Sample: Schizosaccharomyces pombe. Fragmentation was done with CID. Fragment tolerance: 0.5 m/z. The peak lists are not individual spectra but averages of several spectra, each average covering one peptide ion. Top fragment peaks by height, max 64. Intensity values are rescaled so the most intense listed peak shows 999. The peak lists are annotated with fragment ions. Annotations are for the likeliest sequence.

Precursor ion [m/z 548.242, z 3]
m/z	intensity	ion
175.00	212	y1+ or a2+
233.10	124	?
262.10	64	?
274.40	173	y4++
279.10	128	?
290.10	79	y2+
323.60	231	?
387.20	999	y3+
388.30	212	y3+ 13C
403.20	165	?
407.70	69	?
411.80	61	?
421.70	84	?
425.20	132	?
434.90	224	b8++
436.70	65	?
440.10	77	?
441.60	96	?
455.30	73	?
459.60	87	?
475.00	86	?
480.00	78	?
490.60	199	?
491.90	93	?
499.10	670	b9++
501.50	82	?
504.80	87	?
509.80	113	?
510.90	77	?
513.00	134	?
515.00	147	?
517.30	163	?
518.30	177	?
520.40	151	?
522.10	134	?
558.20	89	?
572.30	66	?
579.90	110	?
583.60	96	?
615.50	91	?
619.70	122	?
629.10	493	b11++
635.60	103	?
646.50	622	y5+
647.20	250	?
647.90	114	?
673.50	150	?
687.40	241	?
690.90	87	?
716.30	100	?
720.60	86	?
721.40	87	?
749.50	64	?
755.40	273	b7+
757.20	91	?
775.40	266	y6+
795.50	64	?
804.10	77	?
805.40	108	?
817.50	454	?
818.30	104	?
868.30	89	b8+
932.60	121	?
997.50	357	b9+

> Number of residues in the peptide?
The peptide has 14 residues.

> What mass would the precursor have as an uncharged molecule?
A neutral mass of 1641.704 Da follows from (m/z − 1.00728) × 3.

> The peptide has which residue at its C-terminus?
Arginine (R).

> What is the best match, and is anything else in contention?
DSENHTALEVC(cam)PDR (0.99)